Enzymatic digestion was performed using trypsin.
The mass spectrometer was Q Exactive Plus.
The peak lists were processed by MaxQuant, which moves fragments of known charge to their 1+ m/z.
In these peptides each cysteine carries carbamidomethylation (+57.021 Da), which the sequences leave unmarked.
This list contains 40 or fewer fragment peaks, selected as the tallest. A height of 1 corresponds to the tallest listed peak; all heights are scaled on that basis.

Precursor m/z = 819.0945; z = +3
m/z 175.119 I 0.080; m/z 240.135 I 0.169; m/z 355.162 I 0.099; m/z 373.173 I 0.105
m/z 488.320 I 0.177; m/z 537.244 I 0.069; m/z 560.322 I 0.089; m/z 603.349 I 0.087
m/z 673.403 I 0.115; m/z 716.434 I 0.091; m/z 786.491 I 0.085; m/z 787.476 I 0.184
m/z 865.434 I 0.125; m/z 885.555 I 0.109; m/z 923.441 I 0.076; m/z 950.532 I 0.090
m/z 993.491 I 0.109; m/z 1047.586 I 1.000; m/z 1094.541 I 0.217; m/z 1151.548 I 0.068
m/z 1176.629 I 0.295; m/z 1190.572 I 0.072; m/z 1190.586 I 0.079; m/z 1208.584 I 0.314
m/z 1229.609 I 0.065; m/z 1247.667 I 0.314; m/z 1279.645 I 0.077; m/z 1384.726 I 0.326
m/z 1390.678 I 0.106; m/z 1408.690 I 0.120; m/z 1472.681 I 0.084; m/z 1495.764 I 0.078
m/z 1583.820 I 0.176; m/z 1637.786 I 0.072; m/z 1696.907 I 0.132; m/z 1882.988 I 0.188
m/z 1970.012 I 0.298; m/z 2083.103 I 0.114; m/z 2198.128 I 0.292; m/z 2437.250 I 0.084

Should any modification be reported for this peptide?
No.

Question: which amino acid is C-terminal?
It is arginine (R).

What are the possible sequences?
{"EKDLSWIAQHAEPYAIDITVR": 0.99}

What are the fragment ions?
175.12 = y1 | 240.14 = b2-18 | 355.16 = b3-18 | 373.17 = b3 | 488.32 = y4 | 603.35 = y5 | 716.43 = y6 | 787.48 = y7 | 950.53 = y8 | 1047.59 = y9 | 1176.63 = y10 | 1247.67 = y11 | 1279.65 = b11 | 1384.73 = y12 | 1390.68 = b12-18 | 1408.69 = b12 | 1495.76 = y13-17 | 1583.82 = y14 | 1696.91 = y15 | 1882.99 = y16 | 1970.01 = y17 | 2083.10 = y18 | 2198.13 = y19

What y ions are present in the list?
y1, y4, y5, y6, y7, y8, y9, y10, y11, y12, y14, y15, y16, y17, y18 and y19.

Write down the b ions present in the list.
b3, b11 and b12.